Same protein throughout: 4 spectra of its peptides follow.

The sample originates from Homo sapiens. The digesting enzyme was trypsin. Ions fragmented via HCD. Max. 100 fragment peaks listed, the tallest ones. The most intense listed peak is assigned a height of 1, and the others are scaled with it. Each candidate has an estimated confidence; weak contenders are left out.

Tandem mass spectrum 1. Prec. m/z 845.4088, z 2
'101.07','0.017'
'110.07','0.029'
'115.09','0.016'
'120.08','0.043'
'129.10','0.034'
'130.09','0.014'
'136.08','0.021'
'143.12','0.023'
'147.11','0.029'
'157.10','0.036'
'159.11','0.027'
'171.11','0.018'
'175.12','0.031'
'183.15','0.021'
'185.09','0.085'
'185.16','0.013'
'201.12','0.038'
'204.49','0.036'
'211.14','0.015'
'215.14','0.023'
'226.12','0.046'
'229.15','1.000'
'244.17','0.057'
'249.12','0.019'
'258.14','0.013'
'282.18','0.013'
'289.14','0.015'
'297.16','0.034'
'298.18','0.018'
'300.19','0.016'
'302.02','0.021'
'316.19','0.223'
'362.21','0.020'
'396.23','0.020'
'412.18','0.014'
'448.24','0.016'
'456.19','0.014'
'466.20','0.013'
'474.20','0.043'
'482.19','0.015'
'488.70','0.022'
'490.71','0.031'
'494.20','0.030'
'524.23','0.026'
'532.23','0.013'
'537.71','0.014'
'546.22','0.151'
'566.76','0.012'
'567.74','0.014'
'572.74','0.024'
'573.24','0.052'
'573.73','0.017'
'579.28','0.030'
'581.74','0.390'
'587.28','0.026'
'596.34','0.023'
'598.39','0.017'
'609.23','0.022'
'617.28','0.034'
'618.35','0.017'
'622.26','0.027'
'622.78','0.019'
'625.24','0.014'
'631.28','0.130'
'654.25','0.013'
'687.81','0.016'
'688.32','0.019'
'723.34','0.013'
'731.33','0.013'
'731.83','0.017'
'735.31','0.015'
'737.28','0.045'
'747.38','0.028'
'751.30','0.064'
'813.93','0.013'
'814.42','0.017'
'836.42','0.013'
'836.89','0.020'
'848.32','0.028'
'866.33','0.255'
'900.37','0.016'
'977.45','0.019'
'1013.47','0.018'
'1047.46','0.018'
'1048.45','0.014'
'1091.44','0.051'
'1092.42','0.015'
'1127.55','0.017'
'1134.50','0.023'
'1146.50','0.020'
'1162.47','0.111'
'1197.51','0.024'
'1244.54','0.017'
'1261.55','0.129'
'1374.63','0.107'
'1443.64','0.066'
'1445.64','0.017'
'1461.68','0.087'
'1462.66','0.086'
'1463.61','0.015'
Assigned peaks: 229.15: y(2) +PL, 316.19: y(3) +S, 494.20: b(5), 609.23: b(6) +D, 737.28: b(7) +Q, 866.33: b(8) +E, 482.19: b(9)(2+) +P, 1091.44: b(10) +Q, 546.22: b(10)(2+), 1162.47: b(11) +A, 581.74: b(11)(2+), 1261.55: b(12) +V, 631.28: b(12)(2+), 1374.63: b(13) +L, 687.81: b(13)(2+), 1461.68: b(14) +S, 731.33: b(14)(2+), 211.14: y(2)-H2O, 298.18: y(3)-H2O, 848.32: b(8)-H2O, 537.71: b(10)-NH3(2+), 572.74: b(11)-H2O(2+), 573.24: b(11)-NH3(2+), 1443.64: b(14)-H2O, 185.09: a(2), 836.89: precursor-NH3(2+), 143.12: int. AV-CO, 171.11: int. AV, 201.12: int. LS, 226.12: int. PQ, 282.18: int. VLS-H2O, 297.16: int. PQA, 300.19: int. VLS, 396.23: int. PQAV, 596.34: int. PQAVLS, 622.26: int. PSGHDQ, 101.07: immonium Q, 110.07: immonium H, 731.83: b(14)(2+) iso1
Best candidate: DPSGHDQEPQAVLSPL
Posterior probability: 99%

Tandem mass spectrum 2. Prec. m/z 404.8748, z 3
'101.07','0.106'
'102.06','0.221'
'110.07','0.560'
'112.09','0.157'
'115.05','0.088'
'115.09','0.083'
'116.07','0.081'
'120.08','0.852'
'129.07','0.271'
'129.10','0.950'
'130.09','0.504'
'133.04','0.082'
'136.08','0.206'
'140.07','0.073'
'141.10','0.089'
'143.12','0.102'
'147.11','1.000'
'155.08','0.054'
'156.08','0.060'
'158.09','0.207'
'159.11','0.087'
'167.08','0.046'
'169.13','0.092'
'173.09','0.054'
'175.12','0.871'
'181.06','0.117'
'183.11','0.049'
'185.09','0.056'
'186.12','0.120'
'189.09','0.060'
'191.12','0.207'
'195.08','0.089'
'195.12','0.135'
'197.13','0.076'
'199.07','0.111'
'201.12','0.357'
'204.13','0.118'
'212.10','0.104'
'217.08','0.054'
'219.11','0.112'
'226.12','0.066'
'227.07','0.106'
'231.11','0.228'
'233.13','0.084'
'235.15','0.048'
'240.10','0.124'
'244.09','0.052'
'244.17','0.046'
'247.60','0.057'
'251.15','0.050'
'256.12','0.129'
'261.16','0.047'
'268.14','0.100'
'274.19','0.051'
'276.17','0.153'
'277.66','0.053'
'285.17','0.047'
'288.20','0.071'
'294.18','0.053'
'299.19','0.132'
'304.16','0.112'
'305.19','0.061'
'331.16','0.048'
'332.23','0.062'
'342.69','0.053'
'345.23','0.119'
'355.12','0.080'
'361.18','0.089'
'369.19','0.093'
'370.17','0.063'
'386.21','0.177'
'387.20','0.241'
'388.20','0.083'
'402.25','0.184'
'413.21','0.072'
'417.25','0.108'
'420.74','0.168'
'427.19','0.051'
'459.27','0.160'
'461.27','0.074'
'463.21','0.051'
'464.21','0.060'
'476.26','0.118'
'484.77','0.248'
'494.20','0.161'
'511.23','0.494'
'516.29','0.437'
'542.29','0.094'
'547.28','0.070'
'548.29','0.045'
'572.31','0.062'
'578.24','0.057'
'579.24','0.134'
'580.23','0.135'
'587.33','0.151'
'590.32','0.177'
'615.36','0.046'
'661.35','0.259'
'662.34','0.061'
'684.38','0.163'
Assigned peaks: 175.12: y(1) +R, 288.20: y(2) +L, 345.23: y(3) +G, 402.25: y(4) +G, 459.27: y(5) +G, 516.29: y(6) +G, 587.33: y(7) +A, 684.38: y(8) +P, 342.69: y(8)(2+), 420.74: y(9)(2+) +R, 484.77: y(10)(2+) +Q, 542.29: y(11)(2+) +D, 463.21: b(10)(2+), 158.09: y(1)-NH3, 476.26: y(10)-NH3(2+), 227.07: b(2)-H2O, 511.23: b(4)-H2O, 256.12: b(4)-H2O(2+), 102.06: a(1), 217.08: a(2), 226.12: int. PAG, 101.07: immonium Q, 112.09: immonium R-NH3
Best candidate: EDQRPAGGGGLR
Posterior probability: 99%

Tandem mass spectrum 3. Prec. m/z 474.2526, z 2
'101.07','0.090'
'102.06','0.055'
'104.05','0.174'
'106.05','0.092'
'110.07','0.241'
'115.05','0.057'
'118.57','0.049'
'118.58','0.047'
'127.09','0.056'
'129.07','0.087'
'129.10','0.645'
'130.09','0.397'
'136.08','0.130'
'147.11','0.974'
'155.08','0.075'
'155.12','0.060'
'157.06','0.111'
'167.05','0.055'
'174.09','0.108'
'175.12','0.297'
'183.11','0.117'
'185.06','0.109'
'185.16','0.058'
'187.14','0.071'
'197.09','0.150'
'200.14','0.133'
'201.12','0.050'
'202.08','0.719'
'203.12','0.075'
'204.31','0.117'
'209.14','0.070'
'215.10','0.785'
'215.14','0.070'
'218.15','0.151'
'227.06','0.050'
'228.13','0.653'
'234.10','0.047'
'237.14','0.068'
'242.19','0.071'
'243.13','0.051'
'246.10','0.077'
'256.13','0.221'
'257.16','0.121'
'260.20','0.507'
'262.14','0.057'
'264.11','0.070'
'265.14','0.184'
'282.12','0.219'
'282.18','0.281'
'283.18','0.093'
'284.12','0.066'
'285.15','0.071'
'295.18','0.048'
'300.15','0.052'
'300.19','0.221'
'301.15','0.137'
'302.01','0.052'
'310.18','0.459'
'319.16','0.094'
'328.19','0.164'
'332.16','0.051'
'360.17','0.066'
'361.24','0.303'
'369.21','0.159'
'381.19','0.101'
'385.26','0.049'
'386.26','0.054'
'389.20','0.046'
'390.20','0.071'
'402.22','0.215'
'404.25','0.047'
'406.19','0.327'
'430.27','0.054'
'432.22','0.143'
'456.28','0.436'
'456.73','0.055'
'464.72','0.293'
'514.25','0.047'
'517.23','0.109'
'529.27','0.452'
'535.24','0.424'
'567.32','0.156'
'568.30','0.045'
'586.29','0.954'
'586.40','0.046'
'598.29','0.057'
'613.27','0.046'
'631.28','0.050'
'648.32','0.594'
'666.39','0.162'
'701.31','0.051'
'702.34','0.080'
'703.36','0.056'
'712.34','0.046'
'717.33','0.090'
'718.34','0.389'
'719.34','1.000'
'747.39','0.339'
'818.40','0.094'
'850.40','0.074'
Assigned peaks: 147.11: y(1) +K, 218.15: y(2) +A, 404.25: y(4) +SV, 567.32: y(5) +Y, 666.39: y(6) +V, 402.22: y(7)(2+) +H, 282.12: b(3) +GSH, 381.19: b(4) +V, 631.28: b(6) +YS, 129.10: y(1)-H2O, 130.09: y(1)-NH3, 200.14: y(2)-H2O, 201.12: y(2)-NH3, 300.19: y(3)-NH3, 264.11: b(3)-H2O, 613.27: b(6)-H2O, 712.34: b(7)-H2O, 110.07: immonium H, 136.08: immonium Y
Best candidate: GSHVYSVAK
Posterior probability: 99%

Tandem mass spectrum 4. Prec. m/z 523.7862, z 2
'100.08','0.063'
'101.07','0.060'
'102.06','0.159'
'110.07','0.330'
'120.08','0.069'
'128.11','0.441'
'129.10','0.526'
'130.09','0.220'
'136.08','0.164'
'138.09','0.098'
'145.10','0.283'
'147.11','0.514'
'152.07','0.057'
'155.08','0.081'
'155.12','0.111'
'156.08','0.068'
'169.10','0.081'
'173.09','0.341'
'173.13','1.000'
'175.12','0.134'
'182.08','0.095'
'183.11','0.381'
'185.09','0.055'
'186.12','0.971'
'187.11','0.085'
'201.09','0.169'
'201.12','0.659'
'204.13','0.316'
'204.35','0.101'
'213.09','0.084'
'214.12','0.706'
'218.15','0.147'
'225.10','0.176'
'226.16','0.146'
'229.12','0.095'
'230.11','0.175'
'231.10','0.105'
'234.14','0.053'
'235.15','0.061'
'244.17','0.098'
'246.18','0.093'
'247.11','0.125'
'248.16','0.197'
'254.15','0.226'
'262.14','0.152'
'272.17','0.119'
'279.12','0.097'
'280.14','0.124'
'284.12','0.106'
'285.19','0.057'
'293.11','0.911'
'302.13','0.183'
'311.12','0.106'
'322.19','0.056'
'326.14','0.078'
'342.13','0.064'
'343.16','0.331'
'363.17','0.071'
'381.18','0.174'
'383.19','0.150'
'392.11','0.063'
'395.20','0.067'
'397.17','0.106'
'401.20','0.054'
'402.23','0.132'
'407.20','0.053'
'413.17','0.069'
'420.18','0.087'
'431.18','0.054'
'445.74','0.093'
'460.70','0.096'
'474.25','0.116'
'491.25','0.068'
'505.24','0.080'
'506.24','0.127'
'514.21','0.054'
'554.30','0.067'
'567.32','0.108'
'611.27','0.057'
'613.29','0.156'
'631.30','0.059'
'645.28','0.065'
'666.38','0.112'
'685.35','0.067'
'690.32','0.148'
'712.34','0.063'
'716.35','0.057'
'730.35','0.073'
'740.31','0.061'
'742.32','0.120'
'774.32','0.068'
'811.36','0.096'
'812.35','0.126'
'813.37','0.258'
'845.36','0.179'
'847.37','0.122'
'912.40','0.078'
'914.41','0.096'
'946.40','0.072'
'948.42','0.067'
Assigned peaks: 147.11: y(1) +K, 218.15: y(2) +A, 567.32: y(5) +YSV, 666.38: y(6) +V, 402.23: y(7)(2+) +H, 445.74: y(8)(2+) +S, 474.25: y(9)(2+) +G, 381.18: b(4), 730.35: b(7) +VYS, 130.09: y(1)-NH3, 201.12: y(2)-NH3, 712.34: b(7)-H2O, 129.10: a(2), 110.07: immonium H, 136.08: immonium Y
Best candidate: VGSHVYSVAK
Posterior probability: 99%

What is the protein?
Phosphoglucomutase-like protein 5 (PGM5, Q15124).

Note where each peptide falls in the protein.
EDQRPAGGGGLR (17-28), VGSHVYSVAK (466-475), GSHVYSVAK (467-475), DPSGHDQEPQAVLSPL (529-544).

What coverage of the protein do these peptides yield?
38 of 567 residues covered (7%).